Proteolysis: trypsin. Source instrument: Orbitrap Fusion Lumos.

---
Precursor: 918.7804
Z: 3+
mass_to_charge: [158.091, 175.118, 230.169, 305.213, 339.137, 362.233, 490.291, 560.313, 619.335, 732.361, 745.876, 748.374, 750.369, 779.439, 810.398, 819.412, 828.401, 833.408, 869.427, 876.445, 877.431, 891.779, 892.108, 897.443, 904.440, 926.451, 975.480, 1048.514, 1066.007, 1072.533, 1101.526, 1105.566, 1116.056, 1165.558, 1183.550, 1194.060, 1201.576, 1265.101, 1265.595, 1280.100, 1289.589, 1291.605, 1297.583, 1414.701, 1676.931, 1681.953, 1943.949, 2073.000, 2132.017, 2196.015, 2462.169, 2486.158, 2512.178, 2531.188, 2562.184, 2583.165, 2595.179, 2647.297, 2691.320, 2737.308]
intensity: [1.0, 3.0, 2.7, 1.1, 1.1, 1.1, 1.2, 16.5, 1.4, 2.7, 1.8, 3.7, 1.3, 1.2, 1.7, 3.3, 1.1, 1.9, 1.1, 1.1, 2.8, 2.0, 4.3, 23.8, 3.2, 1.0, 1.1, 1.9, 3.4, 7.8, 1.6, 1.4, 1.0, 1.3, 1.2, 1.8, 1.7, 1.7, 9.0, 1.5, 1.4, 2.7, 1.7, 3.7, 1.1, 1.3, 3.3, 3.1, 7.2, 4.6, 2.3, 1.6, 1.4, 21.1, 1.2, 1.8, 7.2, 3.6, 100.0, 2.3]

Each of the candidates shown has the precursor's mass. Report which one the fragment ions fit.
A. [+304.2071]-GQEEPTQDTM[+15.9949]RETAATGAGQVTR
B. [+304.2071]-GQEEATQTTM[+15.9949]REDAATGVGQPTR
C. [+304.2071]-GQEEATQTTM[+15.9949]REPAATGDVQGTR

C, i.e. [+304.2071]-GQEEATQTTM[+15.9949]REPAATGDVQGTR. The matched b and y ions number 6 for A, 9 for B and 14 for C.

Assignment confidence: almost certain
Fragment matches: y1+ at 175.12, y5+ at 560.31, y7+ at 732.36, y8+ at 833.41, y9+ at 904.44, y10+ at 975.48, y11+ at 1072.53, y12+ at 1201.58, b1+ at 362.23, b2+ at 490.29, b3+ at 619.34, b4+ at 748.37, b5+ at 819.41, b7+ at 1048.51, y1-NH3+ at 158.09, b22-H2O+ at 2562.18, precursor-CH4SO+++ at 897.44, whole tag at 305.21